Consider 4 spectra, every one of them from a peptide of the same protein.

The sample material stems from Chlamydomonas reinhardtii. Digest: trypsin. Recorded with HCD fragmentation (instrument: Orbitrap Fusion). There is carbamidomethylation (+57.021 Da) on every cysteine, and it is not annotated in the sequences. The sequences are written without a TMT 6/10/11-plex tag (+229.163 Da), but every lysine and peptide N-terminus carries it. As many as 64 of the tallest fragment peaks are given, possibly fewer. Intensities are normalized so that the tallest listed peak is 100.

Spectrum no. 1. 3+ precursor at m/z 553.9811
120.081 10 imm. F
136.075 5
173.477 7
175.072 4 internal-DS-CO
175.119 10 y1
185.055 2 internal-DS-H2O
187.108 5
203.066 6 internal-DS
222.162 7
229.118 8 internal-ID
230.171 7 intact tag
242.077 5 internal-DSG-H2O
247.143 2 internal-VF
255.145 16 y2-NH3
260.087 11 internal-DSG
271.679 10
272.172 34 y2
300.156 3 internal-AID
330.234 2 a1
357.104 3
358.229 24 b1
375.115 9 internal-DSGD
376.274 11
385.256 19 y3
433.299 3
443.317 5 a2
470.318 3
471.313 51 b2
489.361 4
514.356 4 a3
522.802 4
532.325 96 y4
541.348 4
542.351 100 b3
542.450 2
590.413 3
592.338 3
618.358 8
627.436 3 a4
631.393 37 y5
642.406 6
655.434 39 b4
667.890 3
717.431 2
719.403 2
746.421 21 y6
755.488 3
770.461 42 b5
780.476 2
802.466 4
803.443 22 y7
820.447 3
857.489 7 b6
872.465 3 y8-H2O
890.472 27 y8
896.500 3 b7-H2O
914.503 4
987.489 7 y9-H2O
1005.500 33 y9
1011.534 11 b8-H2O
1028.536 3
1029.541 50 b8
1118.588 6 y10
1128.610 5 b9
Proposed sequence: QIAIDSGDVFIPR
Confidence: 99%

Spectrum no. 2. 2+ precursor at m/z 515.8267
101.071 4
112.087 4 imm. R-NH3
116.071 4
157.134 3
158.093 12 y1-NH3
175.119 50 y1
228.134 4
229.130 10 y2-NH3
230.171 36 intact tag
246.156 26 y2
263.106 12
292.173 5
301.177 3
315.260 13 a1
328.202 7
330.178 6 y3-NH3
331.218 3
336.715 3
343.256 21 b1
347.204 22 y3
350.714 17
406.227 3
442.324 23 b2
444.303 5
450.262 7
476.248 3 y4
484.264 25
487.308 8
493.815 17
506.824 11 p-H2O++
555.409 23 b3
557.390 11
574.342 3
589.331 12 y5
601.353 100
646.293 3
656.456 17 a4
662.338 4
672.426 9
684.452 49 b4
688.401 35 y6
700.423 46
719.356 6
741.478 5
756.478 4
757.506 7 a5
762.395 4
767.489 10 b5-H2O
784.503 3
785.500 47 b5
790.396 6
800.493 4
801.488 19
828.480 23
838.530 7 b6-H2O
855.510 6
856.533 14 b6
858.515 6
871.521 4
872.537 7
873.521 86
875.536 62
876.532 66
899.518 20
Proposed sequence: IVLETAR
Confidence: 99%

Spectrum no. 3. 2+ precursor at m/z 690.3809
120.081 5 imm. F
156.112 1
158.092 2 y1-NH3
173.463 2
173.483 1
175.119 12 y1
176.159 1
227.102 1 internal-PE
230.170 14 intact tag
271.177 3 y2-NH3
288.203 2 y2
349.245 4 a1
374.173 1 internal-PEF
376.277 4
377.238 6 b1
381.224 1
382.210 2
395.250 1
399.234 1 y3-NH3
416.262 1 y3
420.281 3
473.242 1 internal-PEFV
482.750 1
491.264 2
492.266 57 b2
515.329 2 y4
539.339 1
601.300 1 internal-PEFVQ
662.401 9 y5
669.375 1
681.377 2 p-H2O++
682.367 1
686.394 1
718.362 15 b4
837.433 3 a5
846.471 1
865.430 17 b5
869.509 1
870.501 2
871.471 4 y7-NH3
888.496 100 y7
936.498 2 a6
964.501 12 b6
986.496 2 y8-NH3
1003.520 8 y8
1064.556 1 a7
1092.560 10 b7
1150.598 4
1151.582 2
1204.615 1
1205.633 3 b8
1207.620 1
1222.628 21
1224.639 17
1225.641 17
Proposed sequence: FDPEFVQLR
Confidence: 99%

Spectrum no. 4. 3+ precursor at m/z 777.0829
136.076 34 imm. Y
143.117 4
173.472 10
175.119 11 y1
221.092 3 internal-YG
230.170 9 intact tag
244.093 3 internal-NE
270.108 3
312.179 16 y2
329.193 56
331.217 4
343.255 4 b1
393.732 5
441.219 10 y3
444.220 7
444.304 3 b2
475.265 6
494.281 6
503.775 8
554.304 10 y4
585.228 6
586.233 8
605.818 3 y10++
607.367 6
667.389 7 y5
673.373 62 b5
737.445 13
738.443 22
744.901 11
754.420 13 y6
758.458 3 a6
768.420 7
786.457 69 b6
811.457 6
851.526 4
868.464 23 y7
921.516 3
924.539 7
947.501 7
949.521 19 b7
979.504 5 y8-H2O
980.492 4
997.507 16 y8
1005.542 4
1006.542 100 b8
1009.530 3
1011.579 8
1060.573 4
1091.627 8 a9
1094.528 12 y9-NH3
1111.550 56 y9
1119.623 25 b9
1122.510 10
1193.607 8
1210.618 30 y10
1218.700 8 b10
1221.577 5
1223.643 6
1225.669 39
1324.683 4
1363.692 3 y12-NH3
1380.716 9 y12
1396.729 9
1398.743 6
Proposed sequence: ITGGDIYGIVNENSLIEHR
Confidence: 99%

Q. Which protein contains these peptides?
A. H(+)-transporting two-sector ATPase (CHLRE_10g461050v5, A8I164).

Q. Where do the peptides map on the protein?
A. QIAIDSGDVFIPR (102-114), ITGGDIYGIVNENSLIEHR (140-158), FDPEFVQLR (462-470), IVLETAR (501-507).

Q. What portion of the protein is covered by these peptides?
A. 8% coverage, from 48 of 616 residues.